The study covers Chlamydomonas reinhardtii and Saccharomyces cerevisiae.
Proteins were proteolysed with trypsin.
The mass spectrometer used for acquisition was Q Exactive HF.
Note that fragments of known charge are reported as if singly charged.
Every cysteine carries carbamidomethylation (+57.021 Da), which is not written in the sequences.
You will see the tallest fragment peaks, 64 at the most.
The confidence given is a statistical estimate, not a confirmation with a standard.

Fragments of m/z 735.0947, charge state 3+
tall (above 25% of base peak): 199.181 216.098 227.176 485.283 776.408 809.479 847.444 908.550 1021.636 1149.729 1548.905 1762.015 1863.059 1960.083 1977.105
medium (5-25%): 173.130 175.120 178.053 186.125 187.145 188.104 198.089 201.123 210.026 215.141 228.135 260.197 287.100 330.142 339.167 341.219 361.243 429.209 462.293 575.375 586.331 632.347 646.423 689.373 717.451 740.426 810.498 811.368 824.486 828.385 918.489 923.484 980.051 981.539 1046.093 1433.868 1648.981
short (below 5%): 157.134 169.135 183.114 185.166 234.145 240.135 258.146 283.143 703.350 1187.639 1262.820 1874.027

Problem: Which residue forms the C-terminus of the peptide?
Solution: K = lysine.

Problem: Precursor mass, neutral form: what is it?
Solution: With 1.00728 as the proton mass, (m/z − 1.00728) × 3 = 2202.262 Da.

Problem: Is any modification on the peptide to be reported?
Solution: Nope.

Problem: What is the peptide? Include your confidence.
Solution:
1. LLNTNVDGNIKIVYALTTIK (prob. 99%)

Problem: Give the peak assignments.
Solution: LT-CO internal at 187.145; NT-CO internal at 188.104; NT-H2O internal at 198.089; a2 at 199.181; LT internal at 215.141; NT internal at 216.098; b2 at 227.176; LN internal at 228.135; y2 at 260.197; DGN internal at 287.100; NTN internal at 330.142; b3 at 341.219; y3 at 361.243; NTNV internal at 429.209; y4 at 462.293; y5 at 575.375; y6 at 646.423; y13^2 at 717.451; y7 at 809.479; y15^2 at 824.486; y8 at 908.550; y18-H2O^2 at 980.051; y9 at 1021.636; y10 at 1149.729; y11 at 1262.820; y13 at 1433.868; y14 at 1548.905; y16 at 1762.015; y17 at 1863.059; y18-NH3 at 1960.083; y18 at 1977.105

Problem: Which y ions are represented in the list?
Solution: y2, y3, y4, y5, y6, y7, y8, y9, y10, y11, y13, y14, y15, y16, y17 and y18.

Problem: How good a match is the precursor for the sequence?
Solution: The m/z calculates to 735.0947, so the error is 0.0 ppm.

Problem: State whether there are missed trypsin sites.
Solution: Missed cleavages: 1; C-terminal to K11.